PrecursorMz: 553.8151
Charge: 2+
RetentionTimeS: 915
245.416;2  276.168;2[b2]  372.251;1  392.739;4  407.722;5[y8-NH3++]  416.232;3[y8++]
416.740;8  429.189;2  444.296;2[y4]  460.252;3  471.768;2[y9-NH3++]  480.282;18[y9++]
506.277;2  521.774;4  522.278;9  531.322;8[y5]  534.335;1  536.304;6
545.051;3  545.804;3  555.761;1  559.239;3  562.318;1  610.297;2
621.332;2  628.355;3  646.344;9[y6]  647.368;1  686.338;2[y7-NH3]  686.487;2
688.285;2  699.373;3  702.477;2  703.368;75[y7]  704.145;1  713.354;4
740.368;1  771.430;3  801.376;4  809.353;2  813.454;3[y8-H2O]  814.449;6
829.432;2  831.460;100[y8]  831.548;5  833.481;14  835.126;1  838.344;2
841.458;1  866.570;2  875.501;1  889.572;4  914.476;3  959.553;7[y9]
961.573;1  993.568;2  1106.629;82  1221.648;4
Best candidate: FKKGDSVGLR
Confidence in the match: 0.99
Other possibilities: none close
Modified residues: none
Calculated mass: 1105.6244 Da
Mass error: -7.9 ppm
Intensity explained: 52%
Bond coverage: 6 of 9
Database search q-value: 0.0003
Taxon: Homo sapiens
Precursor neutral mass: 1105.616 Da
Order taken from the database: V7-R10

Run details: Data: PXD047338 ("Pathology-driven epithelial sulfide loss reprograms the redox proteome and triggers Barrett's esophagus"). organism=Homo sapiens. The proteins were cleaved with trypsin. These spectra were measured on timsTOF Pro 2.